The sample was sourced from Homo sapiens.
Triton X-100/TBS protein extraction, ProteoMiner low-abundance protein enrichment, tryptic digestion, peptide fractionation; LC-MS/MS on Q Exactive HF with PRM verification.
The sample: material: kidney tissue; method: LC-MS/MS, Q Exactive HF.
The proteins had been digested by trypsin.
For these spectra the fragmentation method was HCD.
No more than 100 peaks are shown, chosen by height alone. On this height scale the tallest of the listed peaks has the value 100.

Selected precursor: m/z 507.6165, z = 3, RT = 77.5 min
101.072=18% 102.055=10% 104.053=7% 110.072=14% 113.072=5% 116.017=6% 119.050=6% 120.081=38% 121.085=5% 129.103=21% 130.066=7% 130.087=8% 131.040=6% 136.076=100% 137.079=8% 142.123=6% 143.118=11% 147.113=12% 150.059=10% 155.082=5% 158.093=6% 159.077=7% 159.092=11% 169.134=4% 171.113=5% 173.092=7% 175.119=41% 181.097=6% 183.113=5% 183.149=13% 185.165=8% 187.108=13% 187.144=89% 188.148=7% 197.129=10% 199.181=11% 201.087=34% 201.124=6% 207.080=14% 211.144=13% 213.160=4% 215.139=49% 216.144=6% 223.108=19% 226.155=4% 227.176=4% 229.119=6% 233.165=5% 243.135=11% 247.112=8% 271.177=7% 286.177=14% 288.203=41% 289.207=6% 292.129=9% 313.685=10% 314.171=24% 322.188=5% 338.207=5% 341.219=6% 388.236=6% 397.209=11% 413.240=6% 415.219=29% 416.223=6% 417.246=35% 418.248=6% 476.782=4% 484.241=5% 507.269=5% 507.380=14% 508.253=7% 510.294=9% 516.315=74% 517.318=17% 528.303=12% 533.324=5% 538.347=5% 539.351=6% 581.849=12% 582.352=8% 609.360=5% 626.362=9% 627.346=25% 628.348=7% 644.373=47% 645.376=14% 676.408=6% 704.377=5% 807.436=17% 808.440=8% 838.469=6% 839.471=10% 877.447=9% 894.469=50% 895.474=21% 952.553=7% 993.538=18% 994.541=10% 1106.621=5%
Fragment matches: y1 (175.119), y2 (288.203), y3 (417.246), y4 (516.315), y5 (644.373), y6 (807.436), y7 (894.469), y8 (993.538), y9 (1106.621), b2 (215.139), b3 (286.177), b4 (415.219), b5 (528.303), y1-17 (158.093), y2-17 (271.177), y5-18 (626.362), y5-17 (627.346), y5-18^2+ (313.685), y7-17 (877.447), b2-18 (197.129), b4-18 (397.209), b5-18 (510.294), b6-18 (609.360), a2 (187.144), int AE-28 (173.092), int IV-28 (185.165), int VS (187.108), int AE (201.087), int VE-28 (201.124), int IV (213.160), int VE (229.119), int EI (243.135), int YQ (292.129), int IAE (314.171), int AEIV (413.240), Q immonium (101.072), E immonium (102.055), Y immonium (136.076), Y immonium isotope (137.079), a2 isotope (188.148), b2 isotope (216.144), y2 isotope (289.207), b4 isotope (416.223), y3 isotope (418.248), y4 isotope (517.318), y5-17 isotope (628.348), y5 isotope (645.376), y6 isotope (808.440), y7 isotope (895.474), y8 isotope (994.541)
Candidate: TIAEIVSYQVELR (prob. 99%)
Modifications: none
Molecular formula: C68H113N17O22
Calculated monoisotopic mass: 1519.8246 Da
Source protein: Nesprin-2 (SYNE2, Q8WXH0)
Residues: 3943-3955
Stretches of unproven order: T1-I2